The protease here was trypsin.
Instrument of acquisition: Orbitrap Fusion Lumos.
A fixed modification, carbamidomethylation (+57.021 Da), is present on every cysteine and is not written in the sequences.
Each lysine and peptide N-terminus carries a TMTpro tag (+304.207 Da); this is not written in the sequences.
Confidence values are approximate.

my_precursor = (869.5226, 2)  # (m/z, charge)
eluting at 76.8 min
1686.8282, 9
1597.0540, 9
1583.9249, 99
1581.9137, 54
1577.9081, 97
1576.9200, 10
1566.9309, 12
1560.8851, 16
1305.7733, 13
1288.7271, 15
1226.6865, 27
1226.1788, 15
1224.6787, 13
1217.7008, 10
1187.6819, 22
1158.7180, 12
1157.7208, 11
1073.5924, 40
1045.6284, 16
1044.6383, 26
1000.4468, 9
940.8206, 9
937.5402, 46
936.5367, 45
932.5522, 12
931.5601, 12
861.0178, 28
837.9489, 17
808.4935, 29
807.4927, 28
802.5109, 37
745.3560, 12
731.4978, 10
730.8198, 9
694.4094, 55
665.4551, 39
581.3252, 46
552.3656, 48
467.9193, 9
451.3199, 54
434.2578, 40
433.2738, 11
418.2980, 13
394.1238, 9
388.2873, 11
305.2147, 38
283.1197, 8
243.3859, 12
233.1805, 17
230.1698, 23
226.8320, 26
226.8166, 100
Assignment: EFILEHLTK
Probability: 0.99
Not ruled out: n/a
Modified residues: only the fixed ones | Chemical formula: C69[13C]14H134N14[15N]4O21 | Calculated monoisotopic mass: 1737.0322 Da | Precursor error: -0.9 ppm | Share of listed intensity explained: 46% | Cleavages seen: 8 of 8 | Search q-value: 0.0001 | Measured neutral mass: 1737.031 Da | Order not shown by the fragments: none
Peak identities:
m/z 451.3199: y(1)
m/z 552.3656: y(2)
m/z 665.4551: y(3)
m/z 802.5109: y(4)
m/z 931.5601: y(5)
m/z 1044.6383: y(6)
m/z 1157.7208: y(7)
m/z 434.2578: b(1)
m/z 581.3252: b(2)
m/z 694.4094: b(3)
m/z 807.4927: b(4)
m/z 936.5367: b(5)
m/z 1073.5924: b(6)
m/z 861.0178: prec-NH3 2+
m/z 305.2147: whole tag
m/z 808.4935: b(4) 13C
m/z 937.5402: b(5) 13C
m/z 1158.7180: y(7) 13C